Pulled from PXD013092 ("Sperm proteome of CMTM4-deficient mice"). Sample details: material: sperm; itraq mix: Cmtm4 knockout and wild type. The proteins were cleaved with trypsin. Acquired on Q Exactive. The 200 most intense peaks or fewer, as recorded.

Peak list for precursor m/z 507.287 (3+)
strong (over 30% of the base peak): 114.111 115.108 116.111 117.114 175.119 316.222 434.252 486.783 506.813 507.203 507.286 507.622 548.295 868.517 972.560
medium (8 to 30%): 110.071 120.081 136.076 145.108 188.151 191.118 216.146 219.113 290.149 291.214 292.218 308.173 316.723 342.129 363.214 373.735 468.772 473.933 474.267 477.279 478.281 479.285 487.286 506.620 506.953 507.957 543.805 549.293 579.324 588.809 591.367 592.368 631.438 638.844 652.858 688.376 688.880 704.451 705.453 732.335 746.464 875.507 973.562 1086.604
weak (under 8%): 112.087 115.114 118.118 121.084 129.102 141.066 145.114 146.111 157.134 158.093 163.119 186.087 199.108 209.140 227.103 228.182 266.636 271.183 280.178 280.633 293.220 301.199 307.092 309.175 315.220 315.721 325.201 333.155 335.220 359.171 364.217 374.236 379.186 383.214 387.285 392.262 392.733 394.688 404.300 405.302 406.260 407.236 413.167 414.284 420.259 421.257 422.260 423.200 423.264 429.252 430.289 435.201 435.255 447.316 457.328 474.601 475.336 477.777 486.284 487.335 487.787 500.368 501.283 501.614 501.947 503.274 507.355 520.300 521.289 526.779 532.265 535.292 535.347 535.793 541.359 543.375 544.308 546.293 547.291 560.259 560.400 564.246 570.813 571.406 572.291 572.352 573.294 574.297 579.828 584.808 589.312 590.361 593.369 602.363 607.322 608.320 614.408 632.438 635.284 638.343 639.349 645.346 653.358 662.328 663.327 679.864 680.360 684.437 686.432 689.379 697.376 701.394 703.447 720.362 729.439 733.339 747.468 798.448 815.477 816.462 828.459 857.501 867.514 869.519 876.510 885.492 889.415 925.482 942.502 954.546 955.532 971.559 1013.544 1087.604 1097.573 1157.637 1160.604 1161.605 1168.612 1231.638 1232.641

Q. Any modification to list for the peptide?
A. Yes: an iTRAQ 4-plex tag on the N-terminus and an iTRAQ 4-plex tag on K10.

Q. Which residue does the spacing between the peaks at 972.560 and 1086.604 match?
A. The gap equals 114.044 and corresponds to asparagine (N), which has a residue mass of 114.043.

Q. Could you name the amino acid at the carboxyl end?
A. R (arginine).

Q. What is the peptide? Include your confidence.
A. [iTRAQ4plex]-AFANPEDALK[iTRAQ4plex]R
Estimated confidence: almost certain
Lower-ranked matches: none in contention

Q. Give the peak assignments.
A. [(507.286, "p+++"), (116.111, "tag reporter"), (117.114, "tag reporter"), (316.222, "y4++"), (548.295, "b4"), (115.108, "tag reporter"), (486.783, "y7++"), (114.111, "tag reporter"), (972.560, "y7"), (175.119, "y1"), (507.622, "p+++ M+1"), (434.252, "b3"), (746.464, "y5"), (145.108, "intact tag"), (219.113, "FA internal"), (631.438, "y4"), (191.118, "FA-CO internal"), (120.081, "imm F"), (543.805, "y8++"), (652.858, "y10++"), (373.735, "y5++"), (216.146, "b1"), (487.286, "y7++ M+1"), (363.214, "b2"), (316.723, "y4++ M+1"), (579.324, "y9++"), (973.562, "y7 M+1"), (342.129, "PED internal"), (549.293, "b4 M+1"), (875.507, "y6"), (188.151, "a1"), (1086.604, "y8"), (507.957, "p+++ M+2"), (520.300, "a4"), (1157.637, "y9"), (158.093, "y1-NH3"), (560.400, "y3"), (199.108, "PE-CO internal"), (889.415, "b7"), (729.439, "y5-NH3"), (430.289, "y2-NH3"), (501.614, "p-NH3+++"), (535.292, "y8-NH3++"), (653.358, "y10++ M+1"), (544.308, "y8++ M+1"), (115.114, "tag reporter"), (955.532, "y7-NH3"), (374.236, "y5++ M+1"), (406.260, "a3"), (632.438, "y4 M+1"), (572.352, "DALK[iTRAQ4plex] internal"), (579.828, "y9++ M+1"), (447.316, "y2"), (501.283, "p-H2O+++"), (614.408, "y4-NH3"), (335.220, "a2"), (747.468, "y5 M+1"), (798.448, "PEDALK[iTRAQ4plex] internal"), (857.501, "y6-H2O"), (227.103, "PE internal"), (535.793, "y8-NH3++ M+1"), (543.375, "y3-NH3"), (457.328, "ALK[iTRAQ4plex] internal"), (186.087, "AN internal"), (121.084, "imm F M+1"), (333.155, "FAN internal"), (487.787, "y7++ M+2"), (112.087, "imm R-NH3"), (435.255, "b3 M+1"), (413.167, "PEDA internal"), (876.510, "y6 M+1"), (1087.604, "y8 M+1"), (118.118, "tag reporter M+1"), (429.252, "y6-H2O++"), (570.813, "y9-NH3++"), (146.111, "intact tag M+1"), (364.217, "b2 M+1"), (645.346, "b5"), (501.947, "p-NH3+++ M+1"), (954.546, "y7-H2O")]

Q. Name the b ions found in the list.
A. b1, b2, b3, b4, b5 and b7.

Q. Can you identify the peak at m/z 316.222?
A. That peak, m/z 316.222, is y4++: the last 4 residues (ALKR), charge 2+.

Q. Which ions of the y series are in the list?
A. y1, y2, y3, y4, y5, y6, y7, y8, y9 and y10.